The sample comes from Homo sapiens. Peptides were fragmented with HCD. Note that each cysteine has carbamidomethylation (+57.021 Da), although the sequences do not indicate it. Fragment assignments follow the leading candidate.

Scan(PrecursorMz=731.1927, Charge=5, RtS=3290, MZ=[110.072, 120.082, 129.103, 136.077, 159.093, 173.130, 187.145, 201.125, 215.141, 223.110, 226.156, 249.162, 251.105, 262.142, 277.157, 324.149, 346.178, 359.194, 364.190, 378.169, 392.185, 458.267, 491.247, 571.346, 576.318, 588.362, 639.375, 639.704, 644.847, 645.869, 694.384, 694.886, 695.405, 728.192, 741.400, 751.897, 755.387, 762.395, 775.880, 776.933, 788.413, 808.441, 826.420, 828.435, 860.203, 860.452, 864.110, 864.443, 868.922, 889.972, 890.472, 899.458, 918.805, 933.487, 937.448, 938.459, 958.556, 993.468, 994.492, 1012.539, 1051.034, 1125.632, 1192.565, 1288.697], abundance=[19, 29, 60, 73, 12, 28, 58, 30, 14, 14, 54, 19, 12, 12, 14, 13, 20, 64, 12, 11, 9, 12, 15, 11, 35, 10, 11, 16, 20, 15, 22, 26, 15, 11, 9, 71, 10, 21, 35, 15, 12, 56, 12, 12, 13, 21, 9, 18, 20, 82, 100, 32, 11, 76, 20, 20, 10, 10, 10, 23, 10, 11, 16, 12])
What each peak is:
y2	262.142
y3	359.194
y9	993.468
y14^2+	775.880
y15^2+	868.922
y16^2+	937.448
y21^3+	826.420
y22^3+	864.110
b2	215.141
b4	458.267
b5	571.346
b10^2+	588.362
b11^2+	645.869
b12^2+	695.405
b13^2+	776.933
b16^2+	958.556
b16^3+	639.375
a2	187.145
internal LSY-18	346.178
internal LSY	364.190
internal DVY	378.169
internal YLD	392.185
imm H	110.072
imm F	120.082
imm Y	136.077
imm W	159.093
b16^3+ M+1	639.704
y22^3+ M+1	864.443
Top candidate: TLKDLKLSYLDVYLIHWPQGFKSGDDLFPKD
ID confidence: fairly confident
Matched intensity: 36%
Measured neutral mass: 3650.927 Da
Order taken from the database: T1-L2, K3-D4, K6-Y9, P18-K22, S23-F28, K30-D31